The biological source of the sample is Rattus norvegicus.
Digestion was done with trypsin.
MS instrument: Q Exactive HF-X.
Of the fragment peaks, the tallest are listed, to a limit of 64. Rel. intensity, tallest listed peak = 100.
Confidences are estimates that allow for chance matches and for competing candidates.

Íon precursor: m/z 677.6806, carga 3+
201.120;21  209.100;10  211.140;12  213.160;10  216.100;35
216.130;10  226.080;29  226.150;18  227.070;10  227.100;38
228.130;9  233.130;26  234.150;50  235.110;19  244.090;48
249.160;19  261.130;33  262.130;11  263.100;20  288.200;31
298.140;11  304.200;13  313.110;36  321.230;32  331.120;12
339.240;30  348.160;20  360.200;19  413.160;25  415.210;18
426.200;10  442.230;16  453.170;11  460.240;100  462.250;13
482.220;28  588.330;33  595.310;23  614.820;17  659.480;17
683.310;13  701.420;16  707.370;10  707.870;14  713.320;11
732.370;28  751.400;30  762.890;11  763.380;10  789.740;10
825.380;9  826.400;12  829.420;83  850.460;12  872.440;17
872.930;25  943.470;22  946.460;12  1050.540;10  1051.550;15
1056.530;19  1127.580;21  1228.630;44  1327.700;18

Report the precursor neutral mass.
Computed: 2030.020 Da. Method: (m/z − 1.00728) × 3.

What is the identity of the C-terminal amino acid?
Lysine, i.e. K.

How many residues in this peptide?
A total of 18 residues.

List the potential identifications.
NESLM[+15.9949]LVTALNPHIGYDK (prob. 0.99)

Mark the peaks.
829.420: y7, 244.090: b2, 1228.630: y11, 313.110: b3-H2O, 216.100: a2, 226.080: b2-H2O, 732.370: y6, 482.220: y4, 595.310: y5, 943.470: y8, 1127.580: y10, 348.160: int. SLM[+15.9949], 1056.530: y9, 415.210: y7++, 1327.700: y12, 614.820: y11++, 683.310: int. PHIGYD, 331.120: b3, 426.200: b4-H2O, 227.070: b2-NH3

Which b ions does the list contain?
b2 and b3.

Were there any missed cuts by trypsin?
No.

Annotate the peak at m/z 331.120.
m/z 331.120 corresponds to b3, i.e. the first 3 residues (NES), charge 1+.